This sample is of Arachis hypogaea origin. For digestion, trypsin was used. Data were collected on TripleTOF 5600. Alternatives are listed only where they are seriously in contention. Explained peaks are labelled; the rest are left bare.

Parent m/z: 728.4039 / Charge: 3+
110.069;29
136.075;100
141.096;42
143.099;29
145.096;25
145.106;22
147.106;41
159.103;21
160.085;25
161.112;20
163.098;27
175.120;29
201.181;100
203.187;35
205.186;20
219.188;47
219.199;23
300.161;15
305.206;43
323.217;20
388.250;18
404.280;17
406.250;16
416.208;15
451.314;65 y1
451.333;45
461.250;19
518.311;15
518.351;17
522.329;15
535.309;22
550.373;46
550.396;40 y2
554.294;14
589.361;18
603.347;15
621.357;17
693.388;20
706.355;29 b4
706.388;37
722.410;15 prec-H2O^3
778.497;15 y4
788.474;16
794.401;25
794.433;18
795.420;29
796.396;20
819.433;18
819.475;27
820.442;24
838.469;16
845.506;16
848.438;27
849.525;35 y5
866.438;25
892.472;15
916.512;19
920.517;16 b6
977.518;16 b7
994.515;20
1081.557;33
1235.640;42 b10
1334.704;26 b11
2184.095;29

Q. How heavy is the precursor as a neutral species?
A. With 1.00728 as the proton mass, (m/z − 1.00728) × 3 = 2182.190 Da.

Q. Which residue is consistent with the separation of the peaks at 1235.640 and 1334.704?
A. The interval measures 99.064 and matches valine (V), residue mass 99.068.

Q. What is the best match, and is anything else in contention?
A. [+304.2054]-TQGDLTGSGNVAEVVK[+304.2054]
Estimated confidence: 0.99

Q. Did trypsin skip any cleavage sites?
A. Count: 0.

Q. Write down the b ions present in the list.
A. b4, b6, b7, b10 and b11.

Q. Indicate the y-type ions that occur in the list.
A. y1, y2, y4 and y5.